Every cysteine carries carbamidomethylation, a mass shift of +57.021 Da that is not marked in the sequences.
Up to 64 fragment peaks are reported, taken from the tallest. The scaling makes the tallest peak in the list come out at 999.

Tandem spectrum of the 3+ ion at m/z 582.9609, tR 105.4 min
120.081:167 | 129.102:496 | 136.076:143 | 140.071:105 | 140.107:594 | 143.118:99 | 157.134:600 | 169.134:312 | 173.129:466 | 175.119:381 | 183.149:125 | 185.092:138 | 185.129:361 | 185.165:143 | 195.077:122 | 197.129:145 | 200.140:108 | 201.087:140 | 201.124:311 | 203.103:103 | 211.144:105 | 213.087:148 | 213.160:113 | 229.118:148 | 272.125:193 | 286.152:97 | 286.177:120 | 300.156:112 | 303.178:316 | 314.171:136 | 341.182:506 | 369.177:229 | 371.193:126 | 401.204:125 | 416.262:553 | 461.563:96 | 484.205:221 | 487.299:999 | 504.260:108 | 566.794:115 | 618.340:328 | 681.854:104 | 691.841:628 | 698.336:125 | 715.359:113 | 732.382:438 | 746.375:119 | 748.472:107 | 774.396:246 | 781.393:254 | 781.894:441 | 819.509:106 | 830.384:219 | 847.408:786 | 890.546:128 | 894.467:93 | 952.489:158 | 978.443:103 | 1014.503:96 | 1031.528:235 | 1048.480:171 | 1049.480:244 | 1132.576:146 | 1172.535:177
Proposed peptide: ETGVDLTK(+56.03)DNMALQR
Reliability: 0.90
PTMs: propionylation on K8
Elemental formula: C72H123N21O27S
Monoisotopic mass: 1745.8618 Da
Precursor mass error: -0.5 ppm
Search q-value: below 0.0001
Order not fixed by the main ion series: E1-L6
Identified fragments: 175.119 y1, 203.103 a2, 213.087 b2-18, 272.125 int(GVD), 286.152 y2-17, 303.178 y2, 369.177 b4-18, 401.204 int(TK(+56.03)D), 416.262 y3, 484.205 b5-18, 487.299 y4, 566.794 y9^2, 618.340 y5, 698.336 b7-18, 715.359 y6-17, 732.382 y6, 830.384 y7-17, 847.408 y7, 1014.503 y8-17, 1031.528 y8, 1132.576 y9

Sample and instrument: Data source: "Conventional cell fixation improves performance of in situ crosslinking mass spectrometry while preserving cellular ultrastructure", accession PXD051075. The study's record names Escherichia coli and Homo sapiens. The study tests whether pre-fixing cells with 4% formaldehyde, optionally followed by Triton X-100 permeabilization, preserves cell structure and improves in situ protein labeling and crosslinking for crosslinking mass spectrometry. These runs are monovalent NHS-ester labeling experiments in A549 lung carcinoma cells, comparing live cells with formaldehyde-fixed and fixed plus permeabilized cells, to measure the percent of the proteome labeled. Sample conditions: strain: A549; material: cells; treatment: 4% formaldehyde fixation; dose: 1 mM labeling reagent; time: 30 min labeling; medium: Ham's F-12K with 10% FBS. Proteins were proteolysed with trypsin. Instrument used: Orbitrap Eclipse. Fragmentation used: HCD.